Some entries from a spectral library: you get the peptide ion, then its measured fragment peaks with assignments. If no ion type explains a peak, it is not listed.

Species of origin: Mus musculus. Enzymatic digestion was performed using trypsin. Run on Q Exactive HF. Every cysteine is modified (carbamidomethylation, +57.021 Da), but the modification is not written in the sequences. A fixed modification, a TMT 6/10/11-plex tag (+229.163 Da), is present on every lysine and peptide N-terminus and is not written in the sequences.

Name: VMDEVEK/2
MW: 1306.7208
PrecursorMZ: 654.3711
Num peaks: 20
102.056 23 immonium E
230.171 999 tag ion
301.244 135 a1
329.239 151 b1
376.118 29 internal MDE
376.276 226 y1
460.280 43 b2
487.308 18 y2-18
505.319 87 y2
575.307 178 b3
604.388 57 y3
676.350 34 a4
704.350 119 b4
715.419 21 y4-18
733.431 63 y4
775.424 29 a5
803.417 39 b5
848.458 39 y5
932.460 34 b6
979.498 51 y6
Confidence: near certain, 99%

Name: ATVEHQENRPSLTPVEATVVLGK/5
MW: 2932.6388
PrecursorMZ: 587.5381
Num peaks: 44
101.072 26 immonium Q
102.056 108 immonium E
110.072 133 immonium H
155.082 42 internal AT-18
169.134 133 internal PV-28
173.093 26 internal AT
173.129 16 internal TV-28
185.165 52 internal VL-28
197.129 99 internal PV
201.124 22 internal TV
213.160 22 internal VL
230.171 250 tag ion
273.213 19 a1
301.208 46 b1
326.172 109 internal PVE
376.276 230 y1
384.217 59 b5^2
397.209 23 internal PVEA
402.257 27 b2
433.298 999 y2
448.245 57 b6^2
473.328 28 a3
483.314 21 b3-18
493.590 32 b11^3
501.324 40 b3
512.768 17 b7^2
531.285 52 b12^3
546.383 424 y3
564.968 252 b13^3
597.319 102 b14^3
630.362 115 b4
645.450 154 y4
647.841 61 b9^2
673.356 82 b16^3
739.882 26 b11^2
767.428 50 b5
796.425 105 b12^2
837.943 271 b13-18^2
846.949 377 b13^2
895.476 23 b6
945.010 117 b15^2
1009.532 105 b16^2
1045.049 32 b17^2
1086.570 64 b18-18^2
Confidence: near certain, 99%